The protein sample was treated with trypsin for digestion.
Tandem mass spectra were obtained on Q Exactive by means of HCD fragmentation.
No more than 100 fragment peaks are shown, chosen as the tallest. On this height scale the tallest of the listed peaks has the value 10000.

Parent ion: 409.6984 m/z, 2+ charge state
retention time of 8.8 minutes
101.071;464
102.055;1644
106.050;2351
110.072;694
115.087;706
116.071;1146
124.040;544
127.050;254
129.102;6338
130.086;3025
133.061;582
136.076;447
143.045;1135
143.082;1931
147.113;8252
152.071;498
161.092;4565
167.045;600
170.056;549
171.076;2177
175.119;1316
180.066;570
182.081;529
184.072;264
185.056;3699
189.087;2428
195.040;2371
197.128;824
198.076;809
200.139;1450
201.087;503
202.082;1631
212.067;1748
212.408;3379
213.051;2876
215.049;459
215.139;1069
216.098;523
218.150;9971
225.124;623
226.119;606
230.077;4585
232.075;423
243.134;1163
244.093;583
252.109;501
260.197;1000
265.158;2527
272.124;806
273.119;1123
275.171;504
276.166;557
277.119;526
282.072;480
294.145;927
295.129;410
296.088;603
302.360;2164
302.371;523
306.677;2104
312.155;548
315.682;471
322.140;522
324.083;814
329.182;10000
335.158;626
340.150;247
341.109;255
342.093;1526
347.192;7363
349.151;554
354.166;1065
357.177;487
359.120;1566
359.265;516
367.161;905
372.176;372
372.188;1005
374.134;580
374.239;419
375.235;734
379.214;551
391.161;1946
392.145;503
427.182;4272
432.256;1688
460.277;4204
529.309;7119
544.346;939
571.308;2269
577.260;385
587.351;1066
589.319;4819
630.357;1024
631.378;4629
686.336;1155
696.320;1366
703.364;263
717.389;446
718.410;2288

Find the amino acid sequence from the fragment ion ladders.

From precursor m/z 409.6984 and charge 2+, the neutral mass comes to 817.382 Da.

y series, C-terminal residue first, counted from water plus a proton (19.018):
y1 147.113: +128.095 = K
y2 218.150: +71.037 = A
y3 347.192: +129.042 = E
y4 460.277: +113.085 = L/I
y5 589.319: +129.042 = E
y6 703.364: +114.045 = N
Whole peptide (MH+) minus the last y ion: 115.03 = D

Reading from the N-terminal end, the b series starts at a proton (1.007):
b2 230.077: +229.070 = tentatively D + N, order unknown
b3 359.120: +129.043 = E

Match = DNEIEAK, mass (calc.) = 817.382 Da. The mass differences alone cannot distinguish L from I.

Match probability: 99%
Peaks accounted for:
102.055  immonium E
129.102  y1-H2O
130.086  y1-NH3
147.113  y1
200.139  y2-H2O
202.082  a2
212.067  b2-H2O
213.051  b2-NH3
218.150  y2
230.077  b2
329.182  y3-H2O
341.109  b3-H2O
342.093  b3-NH3
347.192  y3
354.166  internal EIE-H2O
357.177  internal NEI
359.120  b3
372.176  internal EIE
460.277  y4
571.308  y5-H2O
589.319  y5
686.336  y6-NH3
703.364  y6